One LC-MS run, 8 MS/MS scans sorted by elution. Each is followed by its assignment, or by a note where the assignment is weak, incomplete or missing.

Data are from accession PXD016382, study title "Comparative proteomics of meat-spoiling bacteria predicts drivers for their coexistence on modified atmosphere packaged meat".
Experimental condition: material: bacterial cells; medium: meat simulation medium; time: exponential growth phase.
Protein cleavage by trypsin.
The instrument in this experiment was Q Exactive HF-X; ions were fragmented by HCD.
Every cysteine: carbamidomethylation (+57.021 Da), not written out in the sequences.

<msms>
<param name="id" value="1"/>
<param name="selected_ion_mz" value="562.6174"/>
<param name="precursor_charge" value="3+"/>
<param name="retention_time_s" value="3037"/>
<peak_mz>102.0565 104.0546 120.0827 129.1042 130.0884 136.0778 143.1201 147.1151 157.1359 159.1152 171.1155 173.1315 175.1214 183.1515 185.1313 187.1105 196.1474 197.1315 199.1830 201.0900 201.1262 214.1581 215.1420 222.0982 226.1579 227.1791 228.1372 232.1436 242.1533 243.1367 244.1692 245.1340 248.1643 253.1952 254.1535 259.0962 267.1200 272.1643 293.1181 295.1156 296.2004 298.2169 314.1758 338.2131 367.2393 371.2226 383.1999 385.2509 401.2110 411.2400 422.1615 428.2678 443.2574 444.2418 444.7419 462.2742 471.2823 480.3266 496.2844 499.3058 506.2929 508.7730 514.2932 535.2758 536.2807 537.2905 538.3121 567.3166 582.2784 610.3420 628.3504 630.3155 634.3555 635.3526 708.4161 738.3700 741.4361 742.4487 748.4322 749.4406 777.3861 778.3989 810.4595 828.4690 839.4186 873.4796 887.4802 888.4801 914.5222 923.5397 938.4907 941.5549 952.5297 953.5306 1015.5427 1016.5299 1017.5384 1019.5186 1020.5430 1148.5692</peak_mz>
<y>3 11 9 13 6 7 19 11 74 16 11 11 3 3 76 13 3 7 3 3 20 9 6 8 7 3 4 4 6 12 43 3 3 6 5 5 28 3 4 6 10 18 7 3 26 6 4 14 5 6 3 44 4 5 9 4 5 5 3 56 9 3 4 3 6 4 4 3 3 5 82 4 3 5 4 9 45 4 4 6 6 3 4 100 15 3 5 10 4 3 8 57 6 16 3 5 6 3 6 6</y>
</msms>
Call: MYEEIFSGLEKDPK
Match probability: 0.90
PTMs: none | Molecular formula: C76H116N16O25S | Share of listed intensity explained: 13% | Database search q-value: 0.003
Peak labels: y2 (244.17), a2 (267.12), y1-H2O (129.10), y1 (147.12), immonium M (104.05), immonium F (120.08), y2-H2O (226.16), immonium Y (136.08), b2 (295.12), y9 (1020.54), y1-NH3 (130.09), y8 (873.48), y10^2 (567.32), immonium E (102.06)
Looks chimeric with: AILSLEAPVGR (2+), giving y1 (175.12), b2 (185.13), y2 (232.14), b3 (298.22), b4 (385.25), y4 (428.27), y5 (499.31), y6 (628.35), y7 (741.44), y8 (828.47), y9 (941.55)

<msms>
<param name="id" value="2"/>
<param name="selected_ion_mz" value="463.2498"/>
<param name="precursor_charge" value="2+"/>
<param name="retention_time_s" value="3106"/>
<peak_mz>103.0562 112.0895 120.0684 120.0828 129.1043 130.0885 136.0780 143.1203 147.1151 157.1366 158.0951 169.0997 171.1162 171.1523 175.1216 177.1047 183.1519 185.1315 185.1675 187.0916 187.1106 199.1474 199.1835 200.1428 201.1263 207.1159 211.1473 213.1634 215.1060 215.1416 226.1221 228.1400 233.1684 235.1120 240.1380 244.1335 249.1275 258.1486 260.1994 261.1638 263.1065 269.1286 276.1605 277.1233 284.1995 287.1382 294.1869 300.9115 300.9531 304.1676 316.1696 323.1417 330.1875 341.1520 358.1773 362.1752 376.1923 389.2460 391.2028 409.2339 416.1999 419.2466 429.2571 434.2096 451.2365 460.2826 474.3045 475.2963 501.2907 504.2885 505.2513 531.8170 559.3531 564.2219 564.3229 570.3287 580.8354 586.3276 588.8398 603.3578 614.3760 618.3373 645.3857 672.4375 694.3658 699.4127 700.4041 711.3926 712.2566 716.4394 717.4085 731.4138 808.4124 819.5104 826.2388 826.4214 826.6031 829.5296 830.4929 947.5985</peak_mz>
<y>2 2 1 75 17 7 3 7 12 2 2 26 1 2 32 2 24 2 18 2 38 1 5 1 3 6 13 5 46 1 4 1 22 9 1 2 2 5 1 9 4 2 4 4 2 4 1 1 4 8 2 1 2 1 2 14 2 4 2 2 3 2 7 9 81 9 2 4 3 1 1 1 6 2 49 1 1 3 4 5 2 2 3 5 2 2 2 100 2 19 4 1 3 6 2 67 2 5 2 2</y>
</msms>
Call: VDFIFER
Match probability: 0.99
PTMs: none | Molecular formula: C44H64N10O12 | Share of listed intensity explained: 64% | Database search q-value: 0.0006
Peak labels: y5 (711.39), y3 (451.24), immonium F (120.08), y6 (826.42), y4 (564.32), b2 (215.11), a2 (187.11), y1 (175.12), FI-CO internal (233.17), b3 (362.18), FI internal (261.16), DF-CO internal (235.11), y3-NH3 (434.21), y2 (304.17), FE internal (277.12), y2-NH3 (287.14), DF internal (263.11), y6-H2O (808.41), DFI internal (376.19), y1-NH3 (158.10), FE-CO internal (249.13), y5-NH3 (694.37), immonium R-NH3 (112.09)

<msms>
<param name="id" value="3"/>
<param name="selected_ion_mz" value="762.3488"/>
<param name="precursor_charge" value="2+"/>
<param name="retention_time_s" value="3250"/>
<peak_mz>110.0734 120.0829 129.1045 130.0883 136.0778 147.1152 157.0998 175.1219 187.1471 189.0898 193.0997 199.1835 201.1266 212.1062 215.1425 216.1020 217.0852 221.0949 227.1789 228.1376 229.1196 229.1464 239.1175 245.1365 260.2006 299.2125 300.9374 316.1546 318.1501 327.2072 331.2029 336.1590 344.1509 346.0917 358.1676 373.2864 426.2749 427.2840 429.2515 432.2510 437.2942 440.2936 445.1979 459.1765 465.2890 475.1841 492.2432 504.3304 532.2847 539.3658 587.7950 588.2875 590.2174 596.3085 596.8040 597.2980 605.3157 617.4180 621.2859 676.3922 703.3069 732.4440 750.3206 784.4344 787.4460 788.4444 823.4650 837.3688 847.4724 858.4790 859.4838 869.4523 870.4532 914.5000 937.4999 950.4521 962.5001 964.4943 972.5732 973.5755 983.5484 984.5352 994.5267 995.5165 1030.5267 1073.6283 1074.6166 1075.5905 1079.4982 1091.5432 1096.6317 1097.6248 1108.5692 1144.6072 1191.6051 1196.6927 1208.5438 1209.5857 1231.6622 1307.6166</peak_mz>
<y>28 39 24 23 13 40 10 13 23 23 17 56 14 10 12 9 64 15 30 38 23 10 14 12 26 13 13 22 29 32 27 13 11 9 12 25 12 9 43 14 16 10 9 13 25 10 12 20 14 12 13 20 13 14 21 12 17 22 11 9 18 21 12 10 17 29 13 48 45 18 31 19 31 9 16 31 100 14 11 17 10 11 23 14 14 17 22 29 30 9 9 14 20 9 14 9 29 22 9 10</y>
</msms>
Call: SEVEELSEEWMR
Match probability: 0.99
PTMs: none | Molecular formula: C64H98N16O25S | Share of listed intensity explained: 15% | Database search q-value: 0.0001
Peak labels: b2 (217.09), y6 (837.37), y7 (950.45), y8 (1079.50), y9 (1208.54), a2 (189.09), b3 (316.15), y1 (175.12), y3 (492.24), y4 (621.29), y10 (1307.62), b4 (445.20)
Looks chimeric with: GVAVVIIPDDIPANK (2+), giving y1 (147.12), b2 (157.10), b3 (228.14), b4 (327.21), b5 (426.27), y4 (429.25), b6 (539.37), y8 (869.45)

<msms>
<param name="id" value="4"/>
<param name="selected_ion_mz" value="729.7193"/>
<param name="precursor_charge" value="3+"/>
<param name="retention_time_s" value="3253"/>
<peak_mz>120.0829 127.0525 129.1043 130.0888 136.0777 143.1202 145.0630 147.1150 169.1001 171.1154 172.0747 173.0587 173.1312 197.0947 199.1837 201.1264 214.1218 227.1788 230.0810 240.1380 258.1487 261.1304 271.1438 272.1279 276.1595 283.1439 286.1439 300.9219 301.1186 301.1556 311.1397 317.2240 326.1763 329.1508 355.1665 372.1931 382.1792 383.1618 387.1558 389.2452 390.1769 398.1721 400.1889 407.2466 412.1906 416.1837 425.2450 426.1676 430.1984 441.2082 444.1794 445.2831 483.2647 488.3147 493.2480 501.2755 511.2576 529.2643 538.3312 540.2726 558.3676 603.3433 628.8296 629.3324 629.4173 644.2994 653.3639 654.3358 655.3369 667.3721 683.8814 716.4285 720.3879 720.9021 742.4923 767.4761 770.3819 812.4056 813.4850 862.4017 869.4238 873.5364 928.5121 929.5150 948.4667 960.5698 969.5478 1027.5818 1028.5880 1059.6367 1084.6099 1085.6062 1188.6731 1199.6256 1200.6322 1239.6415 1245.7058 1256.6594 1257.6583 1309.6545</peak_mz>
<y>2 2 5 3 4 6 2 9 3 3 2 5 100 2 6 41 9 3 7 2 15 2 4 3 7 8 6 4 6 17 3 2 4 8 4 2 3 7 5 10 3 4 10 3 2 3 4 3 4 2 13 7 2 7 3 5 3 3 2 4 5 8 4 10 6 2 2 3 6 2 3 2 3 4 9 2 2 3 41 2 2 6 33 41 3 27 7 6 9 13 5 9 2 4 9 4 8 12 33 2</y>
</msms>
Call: GIDFIQM[Oxidation]PTTILAHDSAVGGK
Match probability: 0.55
Peak labels: a3 (258.15), y1 (147.12), b3 (286.14), a2 (143.12), y1-H2O (129.10), y6-NH3 (501.28), b2 (171.12), y14^2 (683.88), y1-NH3 (130.09), immonium F (120.08)

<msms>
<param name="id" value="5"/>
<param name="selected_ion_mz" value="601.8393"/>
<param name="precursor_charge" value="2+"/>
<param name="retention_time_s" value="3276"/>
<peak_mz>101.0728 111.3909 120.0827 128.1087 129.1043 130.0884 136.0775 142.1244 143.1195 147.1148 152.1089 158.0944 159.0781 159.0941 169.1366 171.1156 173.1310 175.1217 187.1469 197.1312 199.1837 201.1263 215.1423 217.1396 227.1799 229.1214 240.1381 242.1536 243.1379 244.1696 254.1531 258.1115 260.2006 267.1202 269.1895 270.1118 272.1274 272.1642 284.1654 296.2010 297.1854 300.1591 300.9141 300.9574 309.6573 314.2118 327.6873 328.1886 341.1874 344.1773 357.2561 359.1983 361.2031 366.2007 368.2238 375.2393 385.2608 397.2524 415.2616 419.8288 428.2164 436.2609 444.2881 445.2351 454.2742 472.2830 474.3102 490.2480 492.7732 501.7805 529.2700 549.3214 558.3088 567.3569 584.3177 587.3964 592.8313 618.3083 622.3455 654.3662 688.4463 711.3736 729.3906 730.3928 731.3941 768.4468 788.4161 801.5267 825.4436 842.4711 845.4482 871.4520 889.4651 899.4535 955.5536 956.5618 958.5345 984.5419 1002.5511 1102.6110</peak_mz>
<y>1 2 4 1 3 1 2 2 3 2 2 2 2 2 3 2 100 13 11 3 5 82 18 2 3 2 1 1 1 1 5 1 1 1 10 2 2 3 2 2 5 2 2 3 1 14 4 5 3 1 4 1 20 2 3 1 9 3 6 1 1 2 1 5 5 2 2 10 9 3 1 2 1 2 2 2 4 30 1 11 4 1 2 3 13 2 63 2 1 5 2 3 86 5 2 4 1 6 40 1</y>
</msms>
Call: SLLTGIQEWR
Match probability: 0.99
PTMs: none | Molecular formula: C54H87N15O16 | Share of listed intensity explained: 80% | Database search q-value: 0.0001
Peak labels: a2 (173.13), y7 (889.47), b2 (201.13), y6 (788.42), y8 (1002.55), y4 (618.31), y2 (361.20), LT internal (215.14), b3 (314.21), y5 (731.39), y1 (175.12), LT-CO internal (187.15), y3 (490.25), y8-H2O^2 (492.77), b4 (415.26), y8-H2O (984.54), y7^2 (445.24), LL-CO internal (199.18), LTG-H2O internal (254.15), b8 (842.47), b5-H2O (454.27), parent-H2O^2 (592.83), GI-CO internal (143.12), LTG internal (272.16), y7-H2O (871.45), b4-H2O (397.25), LT-H2O internal (197.13), y8^2 (501.78), LL internal (227.18), y9-H2O^2 (549.32), b5 (472.28), y5^2 (366.20), GI internal (171.12), y1-NH3 (158.09), immonium W (159.09), b3-H2O (296.20), b6-H2O (567.36), TG internal (159.08), b8-NH3 (825.44), immonium Q (101.07), QE internal (258.11), IQ internal (242.15), a5 (444.29), y2-NH3 (344.18)

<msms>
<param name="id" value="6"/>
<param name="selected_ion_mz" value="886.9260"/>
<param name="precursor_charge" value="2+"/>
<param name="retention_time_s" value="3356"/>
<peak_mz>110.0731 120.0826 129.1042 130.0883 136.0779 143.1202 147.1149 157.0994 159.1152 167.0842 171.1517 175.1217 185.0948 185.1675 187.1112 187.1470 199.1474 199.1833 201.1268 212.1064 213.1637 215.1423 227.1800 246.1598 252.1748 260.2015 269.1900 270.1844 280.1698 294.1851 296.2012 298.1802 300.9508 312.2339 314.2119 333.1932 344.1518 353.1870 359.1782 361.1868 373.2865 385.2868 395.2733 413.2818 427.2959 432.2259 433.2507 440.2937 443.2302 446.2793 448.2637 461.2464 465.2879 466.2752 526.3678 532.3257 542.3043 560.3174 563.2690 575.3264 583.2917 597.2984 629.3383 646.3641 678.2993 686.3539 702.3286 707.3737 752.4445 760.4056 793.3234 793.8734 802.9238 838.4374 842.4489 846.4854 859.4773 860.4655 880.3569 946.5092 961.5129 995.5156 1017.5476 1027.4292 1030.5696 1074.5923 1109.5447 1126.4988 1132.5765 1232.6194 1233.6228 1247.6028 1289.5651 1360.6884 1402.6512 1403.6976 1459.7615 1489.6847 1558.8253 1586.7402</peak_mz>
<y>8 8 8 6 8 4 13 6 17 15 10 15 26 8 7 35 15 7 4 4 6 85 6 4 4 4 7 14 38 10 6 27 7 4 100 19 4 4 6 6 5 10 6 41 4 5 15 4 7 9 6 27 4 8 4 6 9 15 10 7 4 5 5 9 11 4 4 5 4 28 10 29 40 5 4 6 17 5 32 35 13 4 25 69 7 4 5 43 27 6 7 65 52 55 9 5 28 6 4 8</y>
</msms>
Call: SVPSIYVFSDDMAGER
Match probability: 0.99
PTMs: none | Molecular formula: C77H117N19O27S | Share of listed intensity explained: 32% | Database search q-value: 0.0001
Peak labels: y9 (1027.43), y11 (1289.57), y10 (1126.50), PSI-H2O internal (280.17), y8 (880.36), y14^2 (793.87), PSIY internal (461.25), PSI internal (298.18), a2 (159.12), PSIYV internal (560.32), y1 (175.12), y6 (678.30), y7 (793.32), y5 (563.27), y12 (1402.65), y14 (1586.74), b5-H2O (466.28), immonium F (120.08), immonium Y (136.08), b2 (187.11), y13 (1489.68), y3 (361.19), b6-H2O (629.34), y4 (432.23), b4-H2O (353.19)
Looks chimeric with: TLVVIDDASVNAEISAR (2+), giving b2 (215.14), y2 (246.16), b3 (314.21), y3 (333.19), b4 (413.28), y4 (446.28), b5 (526.37), y5 (575.33), y6 (646.36), y7 (760.41), y8 (859.48), y9 (946.51), y10 (1017.55), y11 (1132.58), y12 (1247.60), y13 (1360.69), y14 (1459.76), y15 (1558.83)

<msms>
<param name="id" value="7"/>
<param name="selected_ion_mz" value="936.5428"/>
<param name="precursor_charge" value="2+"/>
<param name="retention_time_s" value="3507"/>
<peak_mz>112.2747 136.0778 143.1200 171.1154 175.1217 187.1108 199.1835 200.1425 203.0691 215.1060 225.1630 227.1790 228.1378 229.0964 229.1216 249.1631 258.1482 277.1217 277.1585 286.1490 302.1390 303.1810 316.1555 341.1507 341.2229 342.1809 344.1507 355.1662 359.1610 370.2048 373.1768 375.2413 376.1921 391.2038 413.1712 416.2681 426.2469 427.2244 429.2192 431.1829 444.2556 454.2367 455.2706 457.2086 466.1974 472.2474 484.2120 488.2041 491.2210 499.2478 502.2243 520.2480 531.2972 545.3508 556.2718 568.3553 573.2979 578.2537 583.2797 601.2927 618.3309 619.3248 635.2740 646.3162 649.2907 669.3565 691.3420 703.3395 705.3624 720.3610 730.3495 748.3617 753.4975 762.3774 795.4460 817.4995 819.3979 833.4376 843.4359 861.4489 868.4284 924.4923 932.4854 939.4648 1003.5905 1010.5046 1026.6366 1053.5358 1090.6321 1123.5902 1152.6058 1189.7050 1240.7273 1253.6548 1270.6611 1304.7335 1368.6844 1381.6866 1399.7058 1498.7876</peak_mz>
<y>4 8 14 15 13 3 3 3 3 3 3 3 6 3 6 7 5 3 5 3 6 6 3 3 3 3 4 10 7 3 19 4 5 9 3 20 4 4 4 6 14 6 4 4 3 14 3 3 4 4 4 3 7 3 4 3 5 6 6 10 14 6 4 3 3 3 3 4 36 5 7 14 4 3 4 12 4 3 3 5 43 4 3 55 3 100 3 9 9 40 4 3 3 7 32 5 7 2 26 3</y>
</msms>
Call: LLNNLDVSSVPTLM[Oxidation]VIK
Match probability: 0.90
PTMs: oxidation on M14 | Molecular formula: C83H146N20O26S | Share of listed intensity explained: 7% | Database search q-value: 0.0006
Peak labels: y7 (817.50), y10 (1090.63), y12 (1304.73), y7-CH4SO (753.50), b4 (455.27), y9 (1003.59), b5 (568.36), b3 (341.22), y11 (1189.71), y10-CH4SO (1026.64), a2 (199.18), b2 (227.18), y12-CH4SO (1240.73)
Looks chimeric with: GLSDVEFIAAYSSDLQR (2+), giving b2 (171.12), y1 (175.12), b3 (258.15), y2 (303.18), b4 (373.18), y3 (416.27), b5 (472.25), y4 (531.30), b6 (601.29), y5 (618.33), y6 (705.36), b7 (748.36), b8 (861.45), y7 (868.43), b9 (932.49), y8 (939.46), y9 (1010.50), y10 (1123.59), y11 (1270.66), y12 (1399.71)

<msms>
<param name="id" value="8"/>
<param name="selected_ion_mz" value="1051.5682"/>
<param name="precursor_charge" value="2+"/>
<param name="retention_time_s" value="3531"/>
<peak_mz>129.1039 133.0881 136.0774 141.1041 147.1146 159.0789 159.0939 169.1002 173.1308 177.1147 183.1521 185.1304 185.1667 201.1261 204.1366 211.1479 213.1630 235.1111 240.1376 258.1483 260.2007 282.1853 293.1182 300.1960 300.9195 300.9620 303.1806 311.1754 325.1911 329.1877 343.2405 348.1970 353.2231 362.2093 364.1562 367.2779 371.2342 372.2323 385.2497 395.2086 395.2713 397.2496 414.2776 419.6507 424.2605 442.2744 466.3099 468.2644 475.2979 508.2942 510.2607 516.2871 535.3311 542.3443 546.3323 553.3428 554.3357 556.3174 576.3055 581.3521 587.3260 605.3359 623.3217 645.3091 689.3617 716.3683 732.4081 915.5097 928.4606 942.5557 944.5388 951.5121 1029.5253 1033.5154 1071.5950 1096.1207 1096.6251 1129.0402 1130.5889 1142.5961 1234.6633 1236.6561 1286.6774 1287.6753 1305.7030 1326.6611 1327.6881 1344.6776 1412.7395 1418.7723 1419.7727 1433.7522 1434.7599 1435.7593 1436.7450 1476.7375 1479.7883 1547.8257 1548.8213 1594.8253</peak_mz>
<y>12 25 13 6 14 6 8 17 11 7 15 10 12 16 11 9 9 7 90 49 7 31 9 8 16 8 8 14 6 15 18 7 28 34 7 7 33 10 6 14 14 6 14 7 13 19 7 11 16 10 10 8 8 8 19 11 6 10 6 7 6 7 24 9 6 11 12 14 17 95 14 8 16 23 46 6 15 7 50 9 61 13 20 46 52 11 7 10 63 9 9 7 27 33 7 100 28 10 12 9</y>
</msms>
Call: SIGHIDPGAASSGLLFSTMLK
Match probability: 0.90
PTMs: none | Molecular formula: C93H152N24O29S | Share of listed intensity explained: 16% | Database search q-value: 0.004
Peak labels: b3-H2O (240.14), b3 (258.15), b6 (623.32), b2 (201.13), y10 (1096.63), y1 (147.11), b4 (395.21), y1-H2O (129.10), a2 (173.13), b5 (508.29), y16 (1594.83), y19^2 (951.51), y2 (260.20)
Looks chimeric with: TVAPALIFPEGVTQVDSNIK (2+), giving b6 (553.34), y5 (576.31), y12 (1286.68), y13 (1433.75)